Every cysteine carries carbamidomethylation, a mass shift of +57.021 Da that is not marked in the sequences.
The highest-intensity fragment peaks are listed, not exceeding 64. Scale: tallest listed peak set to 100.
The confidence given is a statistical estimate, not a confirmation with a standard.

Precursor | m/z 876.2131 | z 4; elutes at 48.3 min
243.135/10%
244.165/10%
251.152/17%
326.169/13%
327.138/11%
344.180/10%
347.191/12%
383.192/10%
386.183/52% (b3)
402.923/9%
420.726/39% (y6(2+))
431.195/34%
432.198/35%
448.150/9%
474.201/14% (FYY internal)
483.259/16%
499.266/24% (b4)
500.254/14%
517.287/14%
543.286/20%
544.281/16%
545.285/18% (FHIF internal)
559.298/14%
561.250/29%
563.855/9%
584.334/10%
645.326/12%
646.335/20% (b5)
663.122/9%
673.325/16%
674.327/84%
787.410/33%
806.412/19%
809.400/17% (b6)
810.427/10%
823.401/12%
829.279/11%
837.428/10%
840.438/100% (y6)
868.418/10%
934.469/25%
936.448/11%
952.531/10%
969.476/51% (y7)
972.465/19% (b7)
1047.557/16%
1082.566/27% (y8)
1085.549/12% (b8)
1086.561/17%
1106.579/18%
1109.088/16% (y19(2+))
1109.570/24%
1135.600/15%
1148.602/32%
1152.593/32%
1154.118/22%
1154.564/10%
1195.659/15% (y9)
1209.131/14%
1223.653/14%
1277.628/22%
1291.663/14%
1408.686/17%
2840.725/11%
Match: TFHIFYYLLSGAGEHLKTDLLLEPYNKYR (very likely, 90%)
Elemental formula: C167H245N39O44
Monoisotopic mass: 3500.8133 Da
Mass error: +2.9 ppm
Intensity explained: 33%
Cleavages seen: 11 of 28
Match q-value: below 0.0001
Protein: Myosin-9 (MYH9, P35579)
Taxon: Homo sapiens
Order not shown by the fragments: T1-H3, L9-S10, G11-L20, P24-R29

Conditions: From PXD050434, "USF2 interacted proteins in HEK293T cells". Sample origin: Homo sapiens. The sample: strain: HEK293T; material: cells; genotype: overexpression of GFP-USF2; treatment: GFP-Trap pull-down (bait GFP-USF2); extract: GFP-Trap eluate. The enzyme used for digestion was trypsin. Fragmentation by HCD; spectra measured on Orbitrap Exploris 240.